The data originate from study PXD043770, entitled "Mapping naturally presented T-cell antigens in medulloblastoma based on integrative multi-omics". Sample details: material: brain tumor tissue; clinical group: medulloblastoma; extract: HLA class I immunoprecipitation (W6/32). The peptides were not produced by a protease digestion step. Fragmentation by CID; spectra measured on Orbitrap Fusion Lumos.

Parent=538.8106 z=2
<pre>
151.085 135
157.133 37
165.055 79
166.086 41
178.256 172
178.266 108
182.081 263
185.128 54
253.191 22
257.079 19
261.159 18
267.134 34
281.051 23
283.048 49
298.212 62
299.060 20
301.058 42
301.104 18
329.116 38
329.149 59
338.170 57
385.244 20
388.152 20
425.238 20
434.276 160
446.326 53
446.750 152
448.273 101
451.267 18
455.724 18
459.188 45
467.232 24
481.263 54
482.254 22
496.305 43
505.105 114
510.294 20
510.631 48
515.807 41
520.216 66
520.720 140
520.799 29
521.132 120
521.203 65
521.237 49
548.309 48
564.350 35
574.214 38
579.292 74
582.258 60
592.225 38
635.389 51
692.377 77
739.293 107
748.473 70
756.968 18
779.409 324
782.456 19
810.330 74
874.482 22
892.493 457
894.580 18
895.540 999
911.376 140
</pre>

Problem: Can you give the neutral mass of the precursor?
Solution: In daltons, 1075.607, from (m/z − 1.00728) × 2.

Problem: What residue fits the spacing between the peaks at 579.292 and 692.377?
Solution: That is a gap of 113.085, so it matches leucine or isoleucine (L/I) (residue mass 113.084).

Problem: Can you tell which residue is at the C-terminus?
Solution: Residue: tyrosine (Y).

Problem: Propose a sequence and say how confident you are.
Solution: ALLSLHLFY [99%]

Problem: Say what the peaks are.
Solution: a2 (157.133), y1 (182.081), b2 (185.128), internal LF (261.159), b3 (298.212), y2 (329.149), b4 (385.244), y7^2 (446.750), b8^2 (448.273), internal LSLH (451.267), y4 (579.292), b6 (635.389), y5 (692.377), b7 (748.473), y6 (779.409), y7-H2O (874.482), y7 (892.493), b8 (895.540)

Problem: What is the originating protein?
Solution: Ephrin type-B receptor 4 (EPHB4, P54760), residues 186 to 194.

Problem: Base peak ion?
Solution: The signal at m/z 895.540 corresponds to b8, namely the first 8 residues (ALLSLHLF), charge 1+.

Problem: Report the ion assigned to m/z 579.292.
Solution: m/z: 579.292 | Ion: y4 | Description: the last 4 residues (HLFY), charge 1+

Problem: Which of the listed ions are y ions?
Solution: y1, y2, y4, y5, y6 and y7.